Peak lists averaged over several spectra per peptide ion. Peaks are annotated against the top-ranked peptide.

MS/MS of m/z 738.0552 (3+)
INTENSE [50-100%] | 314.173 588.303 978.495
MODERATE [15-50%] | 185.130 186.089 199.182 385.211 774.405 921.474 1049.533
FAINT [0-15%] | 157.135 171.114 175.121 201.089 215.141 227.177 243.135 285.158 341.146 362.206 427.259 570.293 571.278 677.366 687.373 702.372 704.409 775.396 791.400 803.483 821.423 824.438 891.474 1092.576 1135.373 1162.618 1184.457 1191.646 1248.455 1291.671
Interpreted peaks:
175.121 → y1
362.206 → internal YVV
677.366 → y5
704.409 → b6
803.483 → b7
824.438 → y6
921.474 → y16++
Best hit: TRIAYVVQTNGGQFPYELR - strong
PTMs: none; Elemental formula: C100H154N28O29; Intensity explained: 8%; Bonds covered: 6 of 18; From protein: Tol-Pal system protein TolB (tolB, P0A855); Position in protein: 165-183; Order not shown by the fragments: T1-I3, A4-V6, Q8-Q13, P15-L18

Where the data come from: Taxonomy: Escherichia coli. Fragment ions were generated by HCD.